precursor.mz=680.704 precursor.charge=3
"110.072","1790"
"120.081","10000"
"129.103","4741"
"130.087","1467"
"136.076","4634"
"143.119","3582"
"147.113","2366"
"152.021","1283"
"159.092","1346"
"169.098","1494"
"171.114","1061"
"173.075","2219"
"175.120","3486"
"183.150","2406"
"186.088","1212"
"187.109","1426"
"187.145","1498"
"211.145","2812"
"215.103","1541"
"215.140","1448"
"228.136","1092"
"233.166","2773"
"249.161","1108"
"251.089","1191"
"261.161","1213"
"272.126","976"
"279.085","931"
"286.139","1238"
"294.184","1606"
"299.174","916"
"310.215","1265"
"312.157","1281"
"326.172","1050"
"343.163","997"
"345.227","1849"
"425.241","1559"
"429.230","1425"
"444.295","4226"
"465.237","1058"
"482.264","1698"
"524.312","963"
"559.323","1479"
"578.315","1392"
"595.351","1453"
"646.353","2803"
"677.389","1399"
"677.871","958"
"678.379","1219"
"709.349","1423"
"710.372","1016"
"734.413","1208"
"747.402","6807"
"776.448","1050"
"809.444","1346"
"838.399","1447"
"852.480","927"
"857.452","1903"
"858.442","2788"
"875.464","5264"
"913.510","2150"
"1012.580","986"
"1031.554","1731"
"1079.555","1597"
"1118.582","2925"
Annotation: 175.12 [y1], 187.11 [a2], 215.10 [b2], 272.13 [int VGD], 286.14 [int GDL], 310.22 [int PLV], 312.16 [b3], 326.17 [int DPL], 345.23 [y3], 425.24 [b4], 429.23 [y8-H2O^2], 444.30 [y4], 482.26 [int PLVGD], 524.31 [b5], 559.32 [y5], 595.35 [int PLVGDL], 646.35 [y6], 747.40 [y7], 809.44 [b8], 857.45 [y8-H2O], 858.44 [y8-NH3], 875.46 [y8], 913.51 [y18^2], 1031.55 [y10], 1118.58 [y11]
Leading candidate: VDPLVGDLLSGVQTSDVGIR (confidence 0.99)
Explained intensity: 43% | Bond coverage: 14 of 19 | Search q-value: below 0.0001

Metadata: The protein sample was treated with trypsin for digestion. Fragmented by HCD.